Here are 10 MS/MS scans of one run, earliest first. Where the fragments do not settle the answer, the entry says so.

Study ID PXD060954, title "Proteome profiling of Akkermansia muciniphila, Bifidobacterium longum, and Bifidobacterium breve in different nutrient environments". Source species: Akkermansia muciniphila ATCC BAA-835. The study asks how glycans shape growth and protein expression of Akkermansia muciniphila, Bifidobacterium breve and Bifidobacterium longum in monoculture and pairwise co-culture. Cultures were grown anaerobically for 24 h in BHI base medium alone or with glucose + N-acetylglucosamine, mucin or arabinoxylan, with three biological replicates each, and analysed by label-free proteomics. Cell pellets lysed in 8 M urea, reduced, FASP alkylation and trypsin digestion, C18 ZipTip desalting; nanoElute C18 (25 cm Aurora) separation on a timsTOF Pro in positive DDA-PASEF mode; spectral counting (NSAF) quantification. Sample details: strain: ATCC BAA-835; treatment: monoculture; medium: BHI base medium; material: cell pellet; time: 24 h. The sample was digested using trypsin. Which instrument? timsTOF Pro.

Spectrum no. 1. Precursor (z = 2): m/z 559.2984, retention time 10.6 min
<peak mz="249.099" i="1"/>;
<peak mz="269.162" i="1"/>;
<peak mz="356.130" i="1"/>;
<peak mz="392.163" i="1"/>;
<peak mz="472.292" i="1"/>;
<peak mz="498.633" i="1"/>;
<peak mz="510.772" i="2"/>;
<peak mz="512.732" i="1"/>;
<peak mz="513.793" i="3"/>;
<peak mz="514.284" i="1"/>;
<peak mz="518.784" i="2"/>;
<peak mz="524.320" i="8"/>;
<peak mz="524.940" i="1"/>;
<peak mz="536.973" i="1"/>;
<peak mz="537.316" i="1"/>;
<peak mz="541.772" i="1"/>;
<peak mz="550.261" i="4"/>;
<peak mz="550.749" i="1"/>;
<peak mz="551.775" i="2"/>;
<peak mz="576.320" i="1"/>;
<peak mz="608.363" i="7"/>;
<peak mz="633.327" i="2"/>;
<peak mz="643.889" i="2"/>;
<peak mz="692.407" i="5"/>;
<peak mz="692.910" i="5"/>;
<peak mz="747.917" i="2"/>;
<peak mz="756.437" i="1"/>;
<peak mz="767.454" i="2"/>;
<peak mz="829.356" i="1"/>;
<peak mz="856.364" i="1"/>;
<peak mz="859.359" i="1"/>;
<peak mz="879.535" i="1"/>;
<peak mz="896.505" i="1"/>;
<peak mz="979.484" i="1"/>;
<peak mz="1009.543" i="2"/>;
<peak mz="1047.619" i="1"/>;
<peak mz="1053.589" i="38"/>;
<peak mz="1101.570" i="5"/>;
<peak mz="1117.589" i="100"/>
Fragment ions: y4+ (472.292); y7-NH3+ (767.454); parent+ (1117.589)
Possible peptides:
* WM(+15.99)GVRPTVR (about even, 60%)
Measured neutral mass: 1116.582 Da

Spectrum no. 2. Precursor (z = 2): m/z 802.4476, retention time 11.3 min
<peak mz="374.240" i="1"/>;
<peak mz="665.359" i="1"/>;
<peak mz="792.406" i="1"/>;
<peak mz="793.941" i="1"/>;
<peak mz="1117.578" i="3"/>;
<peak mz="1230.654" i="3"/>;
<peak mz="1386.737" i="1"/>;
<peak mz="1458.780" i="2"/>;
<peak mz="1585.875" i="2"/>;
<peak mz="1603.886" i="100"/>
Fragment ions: y4+ (374.240); b7+ (792.406); b10+ (1117.578); b11+ (1230.654); b12++ (665.359); b13+ (1386.737); parent-NH3++ (793.941); parent+ (1603.886)
Possible peptides:
* REALGQHPVEIVGAK (highly likely, 90%)
PTMs: none
Precursor error: -2.2 ppm
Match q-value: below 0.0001
Measured neutral mass: 1602.881 Da

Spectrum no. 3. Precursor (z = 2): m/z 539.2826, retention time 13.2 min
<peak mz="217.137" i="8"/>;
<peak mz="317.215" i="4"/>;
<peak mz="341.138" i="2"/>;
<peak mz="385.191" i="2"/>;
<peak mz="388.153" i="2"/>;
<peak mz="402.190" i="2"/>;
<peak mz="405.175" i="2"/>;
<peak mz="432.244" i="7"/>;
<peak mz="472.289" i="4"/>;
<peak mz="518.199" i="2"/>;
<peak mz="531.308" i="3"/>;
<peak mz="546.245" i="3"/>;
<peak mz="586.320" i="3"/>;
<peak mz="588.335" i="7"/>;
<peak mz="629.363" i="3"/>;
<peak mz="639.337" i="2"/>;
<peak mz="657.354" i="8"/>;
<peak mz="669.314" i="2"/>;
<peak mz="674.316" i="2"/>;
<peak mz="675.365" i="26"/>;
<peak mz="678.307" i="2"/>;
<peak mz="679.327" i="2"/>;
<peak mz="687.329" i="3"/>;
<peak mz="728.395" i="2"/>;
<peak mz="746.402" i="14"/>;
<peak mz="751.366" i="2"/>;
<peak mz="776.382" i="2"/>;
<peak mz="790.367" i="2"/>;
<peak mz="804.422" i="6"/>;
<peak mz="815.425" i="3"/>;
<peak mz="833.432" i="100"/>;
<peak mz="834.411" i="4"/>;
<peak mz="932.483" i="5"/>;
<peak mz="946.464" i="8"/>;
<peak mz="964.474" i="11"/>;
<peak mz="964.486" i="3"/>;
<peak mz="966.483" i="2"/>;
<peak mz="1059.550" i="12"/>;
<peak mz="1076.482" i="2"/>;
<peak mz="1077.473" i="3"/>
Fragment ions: y3+ (317.215); y4+ (432.244); y5+ (531.308); y6+ (588.335); y7+ (675.365); y8+ (746.402); y9+ (833.432); y10+ (964.474); y7-H2O+ (657.354); y8-H2O+ (728.395); y9-H2O+ (815.425); y10-H2O+ (946.464); b4-H2O+ (385.191); a2+ (217.137)
Possible peptides:
* LMSASGVDGIK (almost certain, 99%)
PTMs: none
Precursor error: -2.7 ppm
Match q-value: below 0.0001
Measured neutral mass: 1076.551 Da

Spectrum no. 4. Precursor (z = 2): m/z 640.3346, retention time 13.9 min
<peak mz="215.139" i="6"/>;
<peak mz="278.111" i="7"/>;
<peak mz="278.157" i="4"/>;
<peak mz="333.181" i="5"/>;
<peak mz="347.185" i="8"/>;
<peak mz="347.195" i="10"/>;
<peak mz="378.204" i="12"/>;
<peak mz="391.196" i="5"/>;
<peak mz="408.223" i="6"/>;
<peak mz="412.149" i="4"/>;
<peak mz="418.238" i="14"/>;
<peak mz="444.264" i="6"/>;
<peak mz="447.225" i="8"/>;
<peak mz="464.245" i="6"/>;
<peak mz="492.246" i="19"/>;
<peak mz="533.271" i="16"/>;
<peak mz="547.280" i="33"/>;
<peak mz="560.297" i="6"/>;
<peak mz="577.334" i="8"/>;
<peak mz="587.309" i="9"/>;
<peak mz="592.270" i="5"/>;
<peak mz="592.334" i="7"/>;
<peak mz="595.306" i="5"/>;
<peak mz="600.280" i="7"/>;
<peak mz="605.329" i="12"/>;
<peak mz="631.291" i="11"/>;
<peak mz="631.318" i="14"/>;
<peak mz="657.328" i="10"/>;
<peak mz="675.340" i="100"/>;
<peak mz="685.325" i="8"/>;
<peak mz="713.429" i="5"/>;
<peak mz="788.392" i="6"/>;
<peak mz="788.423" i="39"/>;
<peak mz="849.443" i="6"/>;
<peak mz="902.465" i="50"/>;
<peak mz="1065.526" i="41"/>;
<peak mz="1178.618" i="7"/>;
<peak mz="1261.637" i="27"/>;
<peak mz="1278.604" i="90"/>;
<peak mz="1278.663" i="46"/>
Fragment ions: y4+ (418.238); y5+ (547.280); y6+ (675.340); y7+ (788.423); y8+ (902.465); y9+ (1065.526); y9++ (533.271); y10+ (1178.618); b2+ (215.139); b3+ (378.204); b4+ (492.246); b5+ (605.329); y6-H2O+ (657.328); b5-H2O+ (587.309); a5+ (577.334); parent-H2O++ (631.318); YN internal (278.111); LYN internal (391.196)
Possible peptides:
* TLYNIQEATAR (almost certain, 99%)
PTMs: none
Precursor error: -1.7 ppm
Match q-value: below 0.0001
Measured neutral mass: 1278.655 Da

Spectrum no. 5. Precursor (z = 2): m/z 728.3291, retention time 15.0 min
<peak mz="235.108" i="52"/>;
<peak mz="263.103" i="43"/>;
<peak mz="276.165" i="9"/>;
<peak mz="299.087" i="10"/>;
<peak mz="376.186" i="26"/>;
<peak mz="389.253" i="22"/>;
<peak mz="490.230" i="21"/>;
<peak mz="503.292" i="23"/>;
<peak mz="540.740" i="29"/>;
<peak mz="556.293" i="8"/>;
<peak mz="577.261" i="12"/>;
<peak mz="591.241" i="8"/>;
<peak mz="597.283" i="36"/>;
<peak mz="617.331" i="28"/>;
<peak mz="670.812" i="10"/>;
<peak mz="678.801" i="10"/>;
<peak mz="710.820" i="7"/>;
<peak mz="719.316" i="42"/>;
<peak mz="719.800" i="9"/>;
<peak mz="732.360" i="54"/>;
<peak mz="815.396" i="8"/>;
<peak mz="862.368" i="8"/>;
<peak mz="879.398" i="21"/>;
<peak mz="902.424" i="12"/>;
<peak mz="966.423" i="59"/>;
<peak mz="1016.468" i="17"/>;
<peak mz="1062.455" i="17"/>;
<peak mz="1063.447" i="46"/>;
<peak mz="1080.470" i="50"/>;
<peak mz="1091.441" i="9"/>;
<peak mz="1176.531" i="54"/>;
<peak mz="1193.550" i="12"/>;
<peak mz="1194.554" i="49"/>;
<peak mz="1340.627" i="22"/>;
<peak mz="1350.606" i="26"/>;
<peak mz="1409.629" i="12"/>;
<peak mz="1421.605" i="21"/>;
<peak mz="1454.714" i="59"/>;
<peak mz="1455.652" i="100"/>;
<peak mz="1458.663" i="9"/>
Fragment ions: y2+ (276.165); y3+ (389.253); y4+ (503.292); y5+ (617.331); y6+ (732.360); y7+ (879.398); y8+ (966.423); y9+ (1080.470); y9++ (540.740); y10+ (1193.550); y10++ (597.283); y11+ (1340.627); y11++ (670.812); b2+ (263.103); b3+ (376.186); b4+ (490.230); b5+ (577.261); y7-CH4SO+ (815.396); y7-NH3+ (862.368); y9-CH4SO+ (1016.468); y9-H2O+ (1062.455); y9-NH3+ (1063.447); y10-NH3+ (1176.531); a2+ (235.108); parent-H2O++ (719.316); parent+ (1455.652)
Possible peptides:
* DFLNSM(+15.99)DNNLTR (almost certain, 99%)
PTMs: oxidation on M6
Precursor error: -1.6 ppm
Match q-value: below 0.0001
Measured neutral mass: 1454.644 Da

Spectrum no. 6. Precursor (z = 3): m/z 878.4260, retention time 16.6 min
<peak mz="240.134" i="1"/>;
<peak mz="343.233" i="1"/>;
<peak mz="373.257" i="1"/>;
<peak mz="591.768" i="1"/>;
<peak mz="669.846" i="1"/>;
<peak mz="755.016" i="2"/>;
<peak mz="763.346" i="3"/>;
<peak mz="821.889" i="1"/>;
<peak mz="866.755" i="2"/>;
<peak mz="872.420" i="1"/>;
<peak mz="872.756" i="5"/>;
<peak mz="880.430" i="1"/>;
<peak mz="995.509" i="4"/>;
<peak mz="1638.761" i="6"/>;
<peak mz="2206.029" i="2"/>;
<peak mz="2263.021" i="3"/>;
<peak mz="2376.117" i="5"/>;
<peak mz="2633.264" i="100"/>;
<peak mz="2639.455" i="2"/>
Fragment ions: y3+ (373.257); y9+ (995.509); y21+ (2206.029); y22+ (2263.021); y23+ (2376.117); b16++ (763.346); b17+ (1638.761); b3-H2O+ (240.134); parent-H2O+++ (872.420); parent-NH3+++ (872.756); parent+ (2633.264)
Possible peptides:
* GSLIGGGTGC(+57.02)HNSVNNLDGSTYVVVR (about even, 60%)
Measured neutral mass: 2632.256 Da

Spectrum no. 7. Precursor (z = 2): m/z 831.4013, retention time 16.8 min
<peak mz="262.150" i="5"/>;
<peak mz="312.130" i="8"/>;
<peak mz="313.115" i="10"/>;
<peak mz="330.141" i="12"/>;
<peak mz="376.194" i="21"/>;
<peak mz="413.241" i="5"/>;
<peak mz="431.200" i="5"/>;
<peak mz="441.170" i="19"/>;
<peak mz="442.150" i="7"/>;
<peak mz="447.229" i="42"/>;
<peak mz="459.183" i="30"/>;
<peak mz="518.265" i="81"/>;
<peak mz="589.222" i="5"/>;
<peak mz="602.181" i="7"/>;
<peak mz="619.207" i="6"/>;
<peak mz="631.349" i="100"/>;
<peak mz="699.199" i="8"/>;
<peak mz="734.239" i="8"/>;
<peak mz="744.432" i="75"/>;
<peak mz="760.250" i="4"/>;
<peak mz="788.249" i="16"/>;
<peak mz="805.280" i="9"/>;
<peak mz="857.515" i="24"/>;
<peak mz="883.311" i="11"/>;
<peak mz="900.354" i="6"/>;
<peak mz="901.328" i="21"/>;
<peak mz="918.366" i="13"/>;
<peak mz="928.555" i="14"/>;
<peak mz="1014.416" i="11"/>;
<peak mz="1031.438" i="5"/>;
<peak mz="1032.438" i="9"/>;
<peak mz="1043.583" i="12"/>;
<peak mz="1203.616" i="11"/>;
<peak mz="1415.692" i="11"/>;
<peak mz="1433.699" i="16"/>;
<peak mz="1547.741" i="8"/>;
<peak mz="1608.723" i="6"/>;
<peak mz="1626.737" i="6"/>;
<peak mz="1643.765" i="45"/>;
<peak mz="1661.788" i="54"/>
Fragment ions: y2+ (262.150); y3+ (376.194); y4+ (447.229); y5+ (518.265); y6+ (631.349); y7+ (744.432); y8+ (857.515); y9+ (928.555); y10+ (1043.583); y11+ (1203.616); y13+ (1433.699); y14+ (1547.741); b3+ (330.141); b4+ (459.183); b5+ (619.207); b6+ (734.239); b7+ (805.280); b8+ (918.366); b9+ (1031.438); y13-H2O+ (1415.692); b3-H2O+ (312.130); b3-NH3+ (313.115); b4-H2O+ (441.170); b4-NH3+ (442.150); b5-NH3+ (602.181); b7-NH3+ (788.249); b8-H2O+ (900.354); b8-NH3+ (901.328); b9-NH3+ (1014.416); parent+ (1661.788); DALL internal (413.241)
Possible peptides:
* NNTEC(+57.02)DALLLAANSR (almost certain, 99%)
PTMs: carbamidomethylation on C5
Precursor error: +2.5 ppm
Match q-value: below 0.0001
Measured neutral mass: 1660.788 Da

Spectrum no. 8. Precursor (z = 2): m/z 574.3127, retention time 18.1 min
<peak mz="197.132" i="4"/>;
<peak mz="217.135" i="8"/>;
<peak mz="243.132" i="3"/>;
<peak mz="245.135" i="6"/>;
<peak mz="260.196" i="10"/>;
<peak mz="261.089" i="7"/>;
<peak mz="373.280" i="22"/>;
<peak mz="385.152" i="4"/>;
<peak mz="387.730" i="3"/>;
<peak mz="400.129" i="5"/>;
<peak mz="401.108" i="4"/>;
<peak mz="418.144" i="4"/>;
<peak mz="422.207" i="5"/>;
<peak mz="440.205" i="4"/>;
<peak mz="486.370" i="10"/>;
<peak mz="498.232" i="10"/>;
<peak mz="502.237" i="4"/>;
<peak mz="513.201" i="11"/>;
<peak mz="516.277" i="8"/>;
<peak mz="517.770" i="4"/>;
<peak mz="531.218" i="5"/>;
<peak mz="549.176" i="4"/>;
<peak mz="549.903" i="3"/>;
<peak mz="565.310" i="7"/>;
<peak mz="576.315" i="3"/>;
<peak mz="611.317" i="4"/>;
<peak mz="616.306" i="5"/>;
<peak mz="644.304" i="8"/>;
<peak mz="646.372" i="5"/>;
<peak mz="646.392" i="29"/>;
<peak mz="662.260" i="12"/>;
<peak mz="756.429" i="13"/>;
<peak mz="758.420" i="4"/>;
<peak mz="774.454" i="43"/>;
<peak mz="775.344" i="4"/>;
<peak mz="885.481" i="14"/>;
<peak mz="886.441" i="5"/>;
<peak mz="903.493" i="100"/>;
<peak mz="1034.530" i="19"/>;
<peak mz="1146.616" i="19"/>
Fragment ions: y2+ (260.196); y3+ (373.280); y4+ (486.370); y5+ (646.392); y6+ (774.454); y6++ (387.730); y7+ (903.493); y8+ (1034.530); y8++ (517.770); b2+ (245.135); b4+ (502.237); b5+ (662.260); b6+ (775.344); y7-H2O+ (885.481); a2+ (217.135); parent-H2O++ (565.310); ME internal (261.089); EQC(+57.02)L internal (531.218); MEQC(+57.02) internal (549.176)
Possible peptides:
* LMEQC(+57.02)LLLK (almost certain, 99%)
PTMs: carbamidomethylation on C5
Precursor error: -2.8 ppm
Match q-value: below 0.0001
Measured neutral mass: 1146.611 Da

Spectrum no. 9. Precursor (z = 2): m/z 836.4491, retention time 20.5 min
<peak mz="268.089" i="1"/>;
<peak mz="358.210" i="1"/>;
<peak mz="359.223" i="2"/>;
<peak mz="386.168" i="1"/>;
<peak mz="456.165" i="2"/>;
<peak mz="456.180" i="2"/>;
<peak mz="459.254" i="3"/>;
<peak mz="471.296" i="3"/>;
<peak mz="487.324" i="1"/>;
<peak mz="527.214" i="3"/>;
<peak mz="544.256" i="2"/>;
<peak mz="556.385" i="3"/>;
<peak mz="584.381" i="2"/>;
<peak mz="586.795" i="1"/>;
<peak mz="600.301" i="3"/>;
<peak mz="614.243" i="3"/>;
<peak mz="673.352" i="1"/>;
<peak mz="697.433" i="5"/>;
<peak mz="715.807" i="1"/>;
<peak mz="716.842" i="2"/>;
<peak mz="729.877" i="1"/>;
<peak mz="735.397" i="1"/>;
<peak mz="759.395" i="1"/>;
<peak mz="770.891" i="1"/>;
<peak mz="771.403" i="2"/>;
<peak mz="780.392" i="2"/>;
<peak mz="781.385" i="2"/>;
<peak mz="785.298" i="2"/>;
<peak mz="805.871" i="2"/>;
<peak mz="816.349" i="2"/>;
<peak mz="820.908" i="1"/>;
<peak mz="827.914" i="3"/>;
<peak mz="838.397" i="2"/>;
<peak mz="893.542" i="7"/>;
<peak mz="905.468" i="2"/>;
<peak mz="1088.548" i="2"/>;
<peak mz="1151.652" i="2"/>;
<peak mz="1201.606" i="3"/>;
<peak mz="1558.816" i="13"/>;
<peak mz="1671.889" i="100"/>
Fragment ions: y10+ (1201.606); y13+ (1558.816); b3+ (358.210); b4+ (471.296); b5+ (584.381); y13-NH3++ (771.403); a5+ (556.385); parent+ (1671.889)
Possible peptides:
* IPFIIDQNEELVNK (highly likely, 90%)
PTMs: none
Precursor error: -2.6 ppm
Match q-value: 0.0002
Measured neutral mass: 1670.884 Da

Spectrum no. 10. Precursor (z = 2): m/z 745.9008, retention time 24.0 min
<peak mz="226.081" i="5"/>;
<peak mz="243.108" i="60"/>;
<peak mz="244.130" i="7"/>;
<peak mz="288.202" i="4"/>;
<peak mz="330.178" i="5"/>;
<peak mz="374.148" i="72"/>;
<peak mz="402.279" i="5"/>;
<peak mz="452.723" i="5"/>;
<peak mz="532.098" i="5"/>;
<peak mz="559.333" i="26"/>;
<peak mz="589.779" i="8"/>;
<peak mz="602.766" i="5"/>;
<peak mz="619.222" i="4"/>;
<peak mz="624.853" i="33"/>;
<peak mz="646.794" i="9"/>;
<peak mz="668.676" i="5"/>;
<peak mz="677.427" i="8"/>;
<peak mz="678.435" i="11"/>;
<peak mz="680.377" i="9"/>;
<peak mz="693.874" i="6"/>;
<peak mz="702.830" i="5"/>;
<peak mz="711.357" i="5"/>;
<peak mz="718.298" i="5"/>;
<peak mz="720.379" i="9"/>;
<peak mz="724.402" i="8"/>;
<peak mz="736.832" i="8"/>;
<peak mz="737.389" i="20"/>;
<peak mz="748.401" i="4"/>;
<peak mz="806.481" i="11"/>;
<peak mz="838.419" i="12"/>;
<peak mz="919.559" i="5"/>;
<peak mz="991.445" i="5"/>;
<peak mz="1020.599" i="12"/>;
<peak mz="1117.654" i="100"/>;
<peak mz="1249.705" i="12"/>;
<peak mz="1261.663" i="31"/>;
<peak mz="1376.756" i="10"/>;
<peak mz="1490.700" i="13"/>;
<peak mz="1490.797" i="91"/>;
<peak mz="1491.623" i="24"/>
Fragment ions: y2+ (288.202); y5+ (677.427); y6+ (806.481); y7+ (919.559); y8+ (1020.599); y9+ (1117.654); y9++ (559.333); y10++ (624.853); y11+ (1376.756); b2+ (243.108); b3+ (374.148); b2-NH3+ (226.081); parent-NH3++ (737.389); parent+ (1490.797)
Possible peptides:
* NQMPTLEYILIR (almost certain, 99%)
PTMs: none
Precursor error: -6.2 ppm
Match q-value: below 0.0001
Measured neutral mass: 1489.787 Da